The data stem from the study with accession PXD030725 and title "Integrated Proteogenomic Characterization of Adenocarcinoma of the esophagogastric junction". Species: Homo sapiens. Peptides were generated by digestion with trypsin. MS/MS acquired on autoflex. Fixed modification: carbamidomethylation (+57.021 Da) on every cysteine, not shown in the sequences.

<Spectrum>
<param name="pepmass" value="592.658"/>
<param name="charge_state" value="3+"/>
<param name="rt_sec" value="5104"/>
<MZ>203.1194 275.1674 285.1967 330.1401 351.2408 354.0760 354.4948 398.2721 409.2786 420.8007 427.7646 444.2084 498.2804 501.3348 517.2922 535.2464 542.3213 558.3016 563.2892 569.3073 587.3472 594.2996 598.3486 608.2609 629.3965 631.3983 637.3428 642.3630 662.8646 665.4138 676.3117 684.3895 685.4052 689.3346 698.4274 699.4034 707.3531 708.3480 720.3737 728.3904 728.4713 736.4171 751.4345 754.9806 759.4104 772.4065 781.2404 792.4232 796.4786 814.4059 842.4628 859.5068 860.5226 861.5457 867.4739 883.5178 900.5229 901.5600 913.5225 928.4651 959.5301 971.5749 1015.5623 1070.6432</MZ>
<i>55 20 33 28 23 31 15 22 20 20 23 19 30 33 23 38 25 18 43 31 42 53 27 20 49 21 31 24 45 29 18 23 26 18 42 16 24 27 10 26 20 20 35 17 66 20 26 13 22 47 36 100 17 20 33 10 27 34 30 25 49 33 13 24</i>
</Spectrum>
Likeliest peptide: EFAPVYPIMVQLLQK (probable)
Formula: C85H134N18O21S | Calculated monoisotopic mass: 1774.9692 Da | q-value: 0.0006 | Measured neutral mass: 1774.952 Da | Residues the ladder does not order: E1-Y6, P7-I8, Q14-K15
Ion assignments:
275.1674 y(2)
501.3348 y(4)
629.3965 y(5)
728.4713 y(6)
859.5068 y(7)
707.3531 b(6)
330.1401 b(3)-H2O
689.3346 b(6)-H2O